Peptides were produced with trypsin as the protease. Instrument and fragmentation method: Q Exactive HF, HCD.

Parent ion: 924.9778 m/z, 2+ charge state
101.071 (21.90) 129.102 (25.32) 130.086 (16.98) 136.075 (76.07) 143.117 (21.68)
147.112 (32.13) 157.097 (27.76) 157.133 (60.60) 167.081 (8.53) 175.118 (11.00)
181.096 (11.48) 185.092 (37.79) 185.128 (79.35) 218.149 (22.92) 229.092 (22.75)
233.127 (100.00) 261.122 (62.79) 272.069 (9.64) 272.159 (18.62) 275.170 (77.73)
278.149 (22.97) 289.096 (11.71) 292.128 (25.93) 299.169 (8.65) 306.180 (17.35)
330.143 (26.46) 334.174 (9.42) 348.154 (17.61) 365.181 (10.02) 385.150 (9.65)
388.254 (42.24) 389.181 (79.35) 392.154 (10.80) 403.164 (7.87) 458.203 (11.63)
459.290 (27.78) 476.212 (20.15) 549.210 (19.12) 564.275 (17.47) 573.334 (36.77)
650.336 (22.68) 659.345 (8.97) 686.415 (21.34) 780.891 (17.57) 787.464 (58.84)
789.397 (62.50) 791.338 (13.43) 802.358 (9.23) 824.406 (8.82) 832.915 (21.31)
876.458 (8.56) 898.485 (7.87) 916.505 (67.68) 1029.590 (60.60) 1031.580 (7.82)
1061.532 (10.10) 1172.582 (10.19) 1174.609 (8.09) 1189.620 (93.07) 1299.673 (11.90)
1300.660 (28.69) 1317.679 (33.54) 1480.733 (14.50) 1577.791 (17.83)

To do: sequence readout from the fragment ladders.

The precursor ion at m/z 924.9778 carries charge 2+, so its neutral mass is 1847.941 Da.

We read the y series from the C-terminus, starting from water plus a proton (19.018):
y1 147.112: +128.094 = K
y2 218.149: +71.037 = A
y3 275.170: +57.021 = G
y4 388.254: +113.084 = L/I
y5 459.290: +71.036 = A
y6 573.334: +114.044 = N
y7 686.415: +113.081 = L/I
y8 787.464: +101.049 = T
y9 916.505: +129.041 = E
y10 1029.590: +113.085 = L/I
y11 1189.620: +160.030 = C(+57.02)
y12 1317.679: +128.059 = Q
y13 1480.733: +163.054 = Y
y14 1577.791: +97.058 = P
Last y ion to MH+: 271.16 = an open gap

Stepping through the b ions from the N-terminus, beginning from a proton (1.007):
b2 185.128: +184.121 = a gap (could be A + L/I, in either order)
b3 272.159: +87.031 = S

Together the steps give <184.121>SPYQC[Carbamidomethyl]LETLNALGAK, with each open stretch written as its mass. I and L are not distinguished.

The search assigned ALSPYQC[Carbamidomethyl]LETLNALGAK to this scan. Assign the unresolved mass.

AL weighs 184.121, for the gap of 184.121.
Whole peptide: calculated 1847.945 Da, measured 1847.941.

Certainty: 99%
Peak assignments: y1 = 147.112; y2 = 218.149; y3 = 275.170; y4 = 388.254; y5 = 459.290; y6 = 573.334; y7 = 686.415; y8 = 787.464; y9 = 916.505; y10 = 1029.590; y11 = 1189.620; y12 = 1317.679; y12^2 = 659.345; y13 = 1480.733; y14 = 1577.791; y14^2 = 789.397; y15^2 = 832.915; b2 = 185.128; b3 = 272.159; y1-H2O = 129.102; y1-NH3 = 130.086; y12-H2O = 1299.673; y12-NH3 = 1300.660; y12-H2O^2 = 650.336; y14-NH3^2 = 780.891; y15-NH3^2 = 824.406; b7-H2O = 802.358; a2 = 157.133; int(SP-CO) = 157.097; int(SP-H2O) = 167.081; int(SP) = 185.092; int(PY-CO) = 233.127; int(PY) = 261.122; int(QC[Carbamidomethyl]) = 289.096; int(YQ) = 292.128; int(LNA) = 299.169; int(SPY-H2O) = 330.143; int(SPY) = 348.154; int(C[Carbamidomethyl]LE-H2O) = 385.150; int(PYQ) = 389.181; int(C[Carbamidomethyl]LE) = 403.164; int(SPYQ) = 476.212; int(PYQC[Carbamidomethyl]) = 549.210; int(PYQC[Carbamidomethyl]LE) = 791.338; imm Q = 101.071; imm Y = 136.075